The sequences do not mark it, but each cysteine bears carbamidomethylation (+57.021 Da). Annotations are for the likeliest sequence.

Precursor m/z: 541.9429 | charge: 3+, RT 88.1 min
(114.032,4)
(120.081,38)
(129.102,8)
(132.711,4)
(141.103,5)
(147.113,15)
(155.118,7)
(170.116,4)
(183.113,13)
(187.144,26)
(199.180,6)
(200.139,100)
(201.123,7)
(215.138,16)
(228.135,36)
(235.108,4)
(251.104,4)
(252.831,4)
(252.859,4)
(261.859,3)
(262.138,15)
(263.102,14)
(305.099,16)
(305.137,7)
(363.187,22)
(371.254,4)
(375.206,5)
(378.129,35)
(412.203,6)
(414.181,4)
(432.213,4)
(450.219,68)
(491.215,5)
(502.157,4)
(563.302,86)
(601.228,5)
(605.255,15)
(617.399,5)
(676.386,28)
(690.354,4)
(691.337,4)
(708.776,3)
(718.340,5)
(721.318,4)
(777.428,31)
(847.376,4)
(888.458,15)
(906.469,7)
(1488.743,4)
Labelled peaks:
- imm. F, 120.081
- y1-H2O, 129.102
- y1, 147.113
- internal LS-H2O, 183.113
- internal TI-CO, 187.144
- a2, 200.139
- internal LS, 201.123
- internal TI, 215.138
- b2, 228.135
- internal FD-CO, 235.108
- y2, 262.138
- internal FD, 263.102
- y3, 363.187
- b3, 375.206
- internal FDD, 378.129
- y4-H2O, 432.213
- y4, 450.219
- internal IFDD, 491.215
- y5, 563.302
- b5, 605.255
- y6, 676.386
- b6, 718.340
- y7, 777.428
- b7, 847.376
- y8-H2O, 888.458
- y8, 906.469
Peptide matches: {"NIFDDLETILSTDK": 0.99}
Mods: none; Theoretical neutral mass: 1622.8039 Da; Matched intensity: 85%; Backbone bonds with an ion: 11 of 13; Measured neutral mass: 1622.807 Da

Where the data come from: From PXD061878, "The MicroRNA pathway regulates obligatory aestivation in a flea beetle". This sample is of Psylliodes chrysocephalus origin. The study asks whether the microRNA pathway regulates obligatory summer dormancy (aestivation) in the cabbage stem flea beetle. Female adults fed dsRNA against Dicer-1 and Drosha, or control dsRNA against GFP, were sampled before aestivation (5 days) and during aestivation (15 days), with controls also at 30 days. Whole-body proteomes were compared by label-free quantification. Conditions of this sample: material: whole body, adult females (pool of 4). Protease for the digest: trypsin. Peptides were fragmented with HCD and the spectra were recorded on Q Exactive.